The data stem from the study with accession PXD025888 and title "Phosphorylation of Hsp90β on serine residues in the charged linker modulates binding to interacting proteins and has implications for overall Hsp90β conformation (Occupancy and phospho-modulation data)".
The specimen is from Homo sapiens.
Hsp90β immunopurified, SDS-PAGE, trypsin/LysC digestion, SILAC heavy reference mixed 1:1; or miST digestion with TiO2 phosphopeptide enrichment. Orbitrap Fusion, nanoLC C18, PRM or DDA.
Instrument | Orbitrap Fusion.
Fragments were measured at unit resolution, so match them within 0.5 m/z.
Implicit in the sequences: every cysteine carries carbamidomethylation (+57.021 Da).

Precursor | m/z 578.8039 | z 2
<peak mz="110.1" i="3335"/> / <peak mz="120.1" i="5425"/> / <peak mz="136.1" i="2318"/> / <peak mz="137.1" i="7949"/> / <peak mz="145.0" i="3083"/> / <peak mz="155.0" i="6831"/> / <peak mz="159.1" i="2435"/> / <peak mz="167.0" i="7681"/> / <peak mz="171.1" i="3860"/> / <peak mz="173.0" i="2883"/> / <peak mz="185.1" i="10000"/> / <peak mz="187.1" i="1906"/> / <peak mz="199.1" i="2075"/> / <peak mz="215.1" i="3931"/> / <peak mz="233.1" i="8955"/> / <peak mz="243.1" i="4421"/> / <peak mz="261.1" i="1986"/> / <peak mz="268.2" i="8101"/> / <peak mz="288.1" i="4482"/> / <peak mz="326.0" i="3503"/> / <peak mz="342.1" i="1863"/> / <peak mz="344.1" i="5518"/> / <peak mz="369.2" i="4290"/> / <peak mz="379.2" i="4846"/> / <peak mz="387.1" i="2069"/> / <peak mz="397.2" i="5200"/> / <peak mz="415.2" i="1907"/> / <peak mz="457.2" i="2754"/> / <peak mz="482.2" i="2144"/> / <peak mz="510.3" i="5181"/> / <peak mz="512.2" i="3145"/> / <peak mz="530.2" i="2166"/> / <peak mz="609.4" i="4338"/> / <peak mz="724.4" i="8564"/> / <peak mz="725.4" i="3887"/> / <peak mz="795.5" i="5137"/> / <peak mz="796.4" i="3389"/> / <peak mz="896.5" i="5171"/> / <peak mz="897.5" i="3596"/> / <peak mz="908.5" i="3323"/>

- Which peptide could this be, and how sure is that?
  EMTADVIELK(+8) - 99%

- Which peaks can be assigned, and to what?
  [(137.1, "y1-H2O"), (155.0, "y1"), (233.1, "a2"), (243.1, "b2-H2O"), (261.1, "b2"), (268.2, "y2"), (344.1, "b3-H2O"), (397.2, "y3"), (415.2, "b4-H2O"), (510.3, "y4"), (530.2, "b5-H2O"), (609.4, "y5"), (724.4, "y6"), (725.4, "y6 M+1"), (795.5, "y7"), (796.4, "y7 M+1"), (896.5, "y8"), (897.5, "y8 M+1")]

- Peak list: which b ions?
  b2.